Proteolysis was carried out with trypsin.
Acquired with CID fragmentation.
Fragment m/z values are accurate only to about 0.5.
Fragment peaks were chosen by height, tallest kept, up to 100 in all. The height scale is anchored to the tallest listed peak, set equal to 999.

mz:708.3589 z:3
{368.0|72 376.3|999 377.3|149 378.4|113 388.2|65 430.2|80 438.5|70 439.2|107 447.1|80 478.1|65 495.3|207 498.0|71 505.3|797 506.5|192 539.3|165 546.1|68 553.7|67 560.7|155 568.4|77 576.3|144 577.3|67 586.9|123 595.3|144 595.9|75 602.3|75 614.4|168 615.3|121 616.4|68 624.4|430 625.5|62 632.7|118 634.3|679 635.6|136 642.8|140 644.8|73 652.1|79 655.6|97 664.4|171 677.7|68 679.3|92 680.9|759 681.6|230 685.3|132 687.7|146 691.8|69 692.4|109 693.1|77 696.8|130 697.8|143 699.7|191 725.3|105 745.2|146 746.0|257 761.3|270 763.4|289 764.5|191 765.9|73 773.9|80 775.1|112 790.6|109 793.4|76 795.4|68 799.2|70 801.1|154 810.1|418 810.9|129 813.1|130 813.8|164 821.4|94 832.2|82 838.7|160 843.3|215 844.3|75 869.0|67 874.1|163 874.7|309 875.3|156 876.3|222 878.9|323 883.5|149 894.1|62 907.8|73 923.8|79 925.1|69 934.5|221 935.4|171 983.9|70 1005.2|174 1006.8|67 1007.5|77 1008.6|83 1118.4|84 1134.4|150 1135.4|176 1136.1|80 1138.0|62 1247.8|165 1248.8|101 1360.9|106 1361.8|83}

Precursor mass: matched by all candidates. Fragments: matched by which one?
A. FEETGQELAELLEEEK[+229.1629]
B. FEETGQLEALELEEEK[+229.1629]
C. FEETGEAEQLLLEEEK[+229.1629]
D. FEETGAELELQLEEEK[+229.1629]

Candidate A.

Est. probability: 99%
Identified fragments: {"376.3": "y1", "377.3": "y1 M+1", "388.2": "b3-H2O", "505.3": "y2", "546.1": "b5-H2O", "595.3": "y8^2+", "624.4": "b11^2+", "634.3": "y3", "652.1": "y9^2+", "680.9": "b12^2+", "692.4": "b6", "763.4": "y4", "810.1": "b14^2+", "821.4": "b7", "874.7": "b15^2+", "876.3": "y5", "934.5": "b8", "1005.2": "b9", "1118.4": "y7", "1134.4": "b10"}